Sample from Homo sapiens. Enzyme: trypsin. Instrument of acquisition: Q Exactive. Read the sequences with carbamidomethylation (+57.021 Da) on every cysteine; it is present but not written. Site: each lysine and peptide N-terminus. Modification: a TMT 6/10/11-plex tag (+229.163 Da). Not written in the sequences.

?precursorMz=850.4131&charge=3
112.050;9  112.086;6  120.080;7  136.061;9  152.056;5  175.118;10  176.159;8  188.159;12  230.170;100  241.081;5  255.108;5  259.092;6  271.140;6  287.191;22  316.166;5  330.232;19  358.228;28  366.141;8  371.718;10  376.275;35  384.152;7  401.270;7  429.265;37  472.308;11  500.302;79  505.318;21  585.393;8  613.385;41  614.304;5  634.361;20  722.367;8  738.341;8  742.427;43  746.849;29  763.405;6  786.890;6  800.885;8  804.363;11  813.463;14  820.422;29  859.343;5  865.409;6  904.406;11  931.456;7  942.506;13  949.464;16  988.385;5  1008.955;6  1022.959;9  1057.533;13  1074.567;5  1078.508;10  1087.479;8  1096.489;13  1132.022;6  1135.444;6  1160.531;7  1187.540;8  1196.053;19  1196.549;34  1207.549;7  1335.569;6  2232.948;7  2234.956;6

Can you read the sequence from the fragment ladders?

Given a precursor m/z of 850.4131 and a charge of 3+, the neutral mass equals 2548.217 Da.

From the C-terminus, the y series, with water plus one proton (19.018) as its origin:
y1 376.275: +357.257 = K(+229.16)
y2 505.318: +129.043 = E
y3 634.361: +129.043 = E
y4 763.405: +129.044 = E
y5 820.422: +57.017 = G
y6 949.464: +129.042 = E
y7 1078.508: +129.044 = E
y8 1207.549: +129.041 = E
From the last y ion up to MH+: 1341.68 = a stretch that the mass alone does not identify

b series, read from the N-terminus, starting from a proton (1.007):
b1 287.191: +286.184 = G with the terminal +229.16
b2 358.228: +71.037 = A
b3 429.265: +71.037 = A
b4 500.302: +71.037 = A
b5 613.385: +113.083 = L/I
b6 742.427: +129.042 = E
b7 813.463: +71.036 = A
b8 942.506: +129.043 = E
b9 1057.533: +115.027 = D

The complement of y 1207.549 lies 285.15 from b 1057.533: tentatively E + R, or V + W, order unknown

Combined: GAAALEAED[gap 285.15]EEEGEEEK. These steps give only the mass of each gap. Mass does not tell L from I, so L stands for either.

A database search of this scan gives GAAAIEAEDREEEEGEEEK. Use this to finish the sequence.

Gap 285.15 -> RE (285.144)
The peptide's calculated mass is 2548.218 Da.

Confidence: confident, 99%
Fragment ions:
imm R-17	112.086
intact tag	230.170
internal EE-18	241.081
internal EE	259.092
b1	287.191
a2	330.232
b2	358.228
y1	376.275
a3	401.270
b3	429.265
a4	472.308
b4	500.302
y2	505.318
a5	585.393
b5	613.385
y3	634.361
y10-17^2	738.341
b6	742.427
y10^2	746.849
y4	763.405
b13^2	800.885
y11^2	804.363
b7	813.463
y5	820.422
b14^2	865.409
y13^2	904.406
y6-18	931.456
b8	942.506
y6	949.464
b17^2	1022.959
b9	1057.533
y7	1078.508
b18^2	1087.479
y18^2	1132.022
y8	1207.549